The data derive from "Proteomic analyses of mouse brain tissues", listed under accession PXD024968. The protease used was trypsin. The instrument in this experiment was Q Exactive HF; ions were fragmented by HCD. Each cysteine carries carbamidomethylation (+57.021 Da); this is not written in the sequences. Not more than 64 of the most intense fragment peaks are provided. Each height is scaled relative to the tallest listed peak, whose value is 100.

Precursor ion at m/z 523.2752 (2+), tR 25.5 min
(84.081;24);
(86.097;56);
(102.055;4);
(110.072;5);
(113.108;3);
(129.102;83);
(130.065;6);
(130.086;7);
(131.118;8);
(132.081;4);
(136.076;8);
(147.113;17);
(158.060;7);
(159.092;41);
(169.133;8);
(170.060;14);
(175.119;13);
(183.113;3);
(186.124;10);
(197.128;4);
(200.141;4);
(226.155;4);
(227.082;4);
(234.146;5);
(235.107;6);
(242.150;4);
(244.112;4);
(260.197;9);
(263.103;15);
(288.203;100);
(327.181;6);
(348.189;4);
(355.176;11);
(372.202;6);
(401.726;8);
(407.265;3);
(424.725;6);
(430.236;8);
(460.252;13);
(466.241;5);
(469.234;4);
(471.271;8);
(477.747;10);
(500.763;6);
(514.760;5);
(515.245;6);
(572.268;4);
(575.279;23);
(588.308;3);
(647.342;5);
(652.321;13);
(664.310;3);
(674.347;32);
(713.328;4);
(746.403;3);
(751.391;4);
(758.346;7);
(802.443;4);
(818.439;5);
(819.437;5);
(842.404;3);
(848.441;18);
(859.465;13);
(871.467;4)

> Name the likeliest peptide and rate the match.
WGKVDGDIR (99%)

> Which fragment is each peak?
175.119 y1+; 288.203 y2+; 460.252 y4+; 575.279 y5+; 674.347 y6+; 802.443 y7+; 401.726 y7++; 859.465 y8+; 430.236 y8++; 244.112 b2+; 372.202 b3+; 471.271 b4+; 758.346 b7+; 355.176 b3-NH3+; 514.760 precursor-NH3++; 186.124 internal GK; 84.081 imm K-NH3; 86.097 imm L/I; 159.092 imm W

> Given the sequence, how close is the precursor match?
Calc. m/z 523.2749, error +0.6 ppm.

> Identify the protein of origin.
Titin (Ttn, A2ASS6), residues 24765 to 24773 (other genes whose proteins hold it: 1).

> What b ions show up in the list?
b2, b3, b4 and b7.